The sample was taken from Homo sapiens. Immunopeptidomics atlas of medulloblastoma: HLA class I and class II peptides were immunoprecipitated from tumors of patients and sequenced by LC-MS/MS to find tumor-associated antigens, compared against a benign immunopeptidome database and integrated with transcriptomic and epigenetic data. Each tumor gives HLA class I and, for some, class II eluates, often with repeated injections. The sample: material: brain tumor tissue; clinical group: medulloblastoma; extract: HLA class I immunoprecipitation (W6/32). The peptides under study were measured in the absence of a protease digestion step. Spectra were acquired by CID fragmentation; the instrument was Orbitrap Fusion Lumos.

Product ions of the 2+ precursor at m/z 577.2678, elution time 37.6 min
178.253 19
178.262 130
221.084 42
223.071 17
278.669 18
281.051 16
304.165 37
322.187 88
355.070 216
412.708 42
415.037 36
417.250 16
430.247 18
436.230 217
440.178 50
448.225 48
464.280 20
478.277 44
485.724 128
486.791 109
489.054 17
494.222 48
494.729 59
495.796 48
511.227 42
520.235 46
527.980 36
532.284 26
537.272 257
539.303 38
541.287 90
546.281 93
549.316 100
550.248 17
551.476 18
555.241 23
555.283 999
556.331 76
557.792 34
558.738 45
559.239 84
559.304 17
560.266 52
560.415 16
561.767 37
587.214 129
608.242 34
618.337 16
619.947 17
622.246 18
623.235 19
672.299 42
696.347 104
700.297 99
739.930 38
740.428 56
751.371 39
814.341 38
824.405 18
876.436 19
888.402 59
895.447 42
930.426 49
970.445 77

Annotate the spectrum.
y2 at 322.187 | y3 at 436.230 | y4 at 549.316 | y5 at 696.347 | y6 at 824.405 | y6 2+ at 412.708 | y7 at 895.447 | y7 2+ at 448.225 | b8 2+ at 494.729 | y4-NH3 at 532.284 | b4-H2O at 440.178 | b5-H2O at 587.214 | b6-H2O at 700.297 | b7-H2O at 814.341 | b8-H2O at 970.445 | b8-H2O 2+ at 485.724

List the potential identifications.
EEAQM[Oxidation]INRF, probability 99%

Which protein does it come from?
Ankyrin repeat and SOCS box protein 6 (ASB6, Q9NWX5), residues 230 to 238.

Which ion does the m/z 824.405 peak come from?
m/z 824.405 = y6; the last 6 residues (QMINRF), charge 1+.

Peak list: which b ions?
b8.